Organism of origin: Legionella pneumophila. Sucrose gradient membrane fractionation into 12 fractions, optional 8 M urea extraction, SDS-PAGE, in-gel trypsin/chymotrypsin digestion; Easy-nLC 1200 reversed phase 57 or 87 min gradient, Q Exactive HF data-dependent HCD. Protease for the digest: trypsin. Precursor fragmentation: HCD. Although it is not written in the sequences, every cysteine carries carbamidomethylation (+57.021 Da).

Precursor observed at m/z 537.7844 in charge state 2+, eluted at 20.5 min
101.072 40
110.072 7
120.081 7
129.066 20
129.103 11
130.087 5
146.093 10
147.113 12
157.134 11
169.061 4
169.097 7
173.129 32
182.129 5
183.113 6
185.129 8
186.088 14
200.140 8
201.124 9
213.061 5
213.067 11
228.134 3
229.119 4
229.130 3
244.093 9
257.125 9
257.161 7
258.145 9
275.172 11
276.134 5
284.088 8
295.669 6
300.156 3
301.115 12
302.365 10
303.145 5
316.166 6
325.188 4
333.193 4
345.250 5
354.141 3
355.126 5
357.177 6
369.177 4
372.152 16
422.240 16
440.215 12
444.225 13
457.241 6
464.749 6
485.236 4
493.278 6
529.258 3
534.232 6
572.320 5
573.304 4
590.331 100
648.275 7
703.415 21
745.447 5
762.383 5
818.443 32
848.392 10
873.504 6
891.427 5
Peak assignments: 101.072 is a2; 120.081 is imm F; 129.066 is b2; 129.103 is y1-H2O; 130.087 is y1-NH3; 147.113 is y1; 169.097 is internal-PA; 186.088 is internal-GQ; 201.124 is internal-DL-CO; 229.119 is internal-DL; 229.130 is a3; 244.093 is internal-QD; 257.125 is b3; 257.161 is y2-H2O; 258.145 is y2-NH3; 275.172 is y2; 276.134 is internal-FQ; 295.669 is y5++; 301.115 is internal-GQD; 316.166 is internal-PAF; 354.141 is b4-H2O; 355.126 is b4-NH3; 357.177 is internal-QDL; 372.152 is b4; 422.240 is y3; 444.225 is internal-PAFQ; 457.241 is a5; 464.749 is y8-H2O++; 485.236 is b5; 493.278 is y4; 573.304 is y5-NH3; 590.331 is y5; 703.415 is y6; 818.443 is y7
Proposed peptide: AGQDLPAFQK (99%)
Share of listed intensity explained: 67%
Backbone bonds with an ion: 8 of 9
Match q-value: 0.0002
From protein: Type 4 coupling protein DotL (dotL, Q5ZYC6)
Location: 465-474
Protein's organism: Legionella pneumophila
Termini: one end was not made by the enzyme
Residues whose order the peaks leave open: A1-G2